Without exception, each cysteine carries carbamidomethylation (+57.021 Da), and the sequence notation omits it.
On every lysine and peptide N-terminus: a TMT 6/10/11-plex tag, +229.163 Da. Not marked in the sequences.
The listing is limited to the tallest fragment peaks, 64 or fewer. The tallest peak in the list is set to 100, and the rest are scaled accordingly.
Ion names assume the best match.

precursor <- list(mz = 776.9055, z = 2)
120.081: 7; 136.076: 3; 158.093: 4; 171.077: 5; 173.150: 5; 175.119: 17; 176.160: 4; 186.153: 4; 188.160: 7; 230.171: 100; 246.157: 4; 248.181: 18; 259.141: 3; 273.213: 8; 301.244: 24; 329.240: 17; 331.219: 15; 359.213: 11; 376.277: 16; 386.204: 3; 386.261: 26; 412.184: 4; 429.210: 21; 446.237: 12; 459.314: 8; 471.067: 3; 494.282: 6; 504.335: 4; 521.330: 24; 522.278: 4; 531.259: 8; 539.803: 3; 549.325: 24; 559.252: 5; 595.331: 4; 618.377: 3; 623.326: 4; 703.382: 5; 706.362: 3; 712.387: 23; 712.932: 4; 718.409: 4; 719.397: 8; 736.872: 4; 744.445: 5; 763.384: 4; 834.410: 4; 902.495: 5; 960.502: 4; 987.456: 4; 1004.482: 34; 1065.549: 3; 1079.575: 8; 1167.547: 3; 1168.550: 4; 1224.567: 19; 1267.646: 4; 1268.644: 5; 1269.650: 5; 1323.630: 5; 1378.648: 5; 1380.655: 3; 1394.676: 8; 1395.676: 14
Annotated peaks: immonium F (120.081), immonium Y (136.076), y1-NH3 (158.093), int P[+15.9949]G (171.077), y1 (175.119), whole tag (230.171), y2-NH3 (259.141), a1 (301.244), b1 (329.240), b2 (386.261), int P[+15.9949]GPSG (412.184), y4-NH3 (429.210), y4 (446.237), a3 (521.330), b3 (549.325), int P[+15.9949]GPSGF (559.252), b5 (719.397), y8 (834.410), b8 (960.502), y10-NH3 (987.456), y10 (1004.482), y11 (1167.547), y11 13C (1168.550), y12 (1224.567)
Putative peptide: VGYP[+15.9949]GPSGFP[+15.9949]GTR
How sure: likely

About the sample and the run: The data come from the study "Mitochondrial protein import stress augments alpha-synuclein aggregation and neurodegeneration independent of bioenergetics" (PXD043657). Derived from Mus musculus. Experimental condition: material: spinal cord, Triton X-100 insoluble fraction; extract: 0.5% Triton X-100 insoluble fraction. Peptides were generated by digestion with trypsin. Instrument | Orbitrap Fusion Lumos.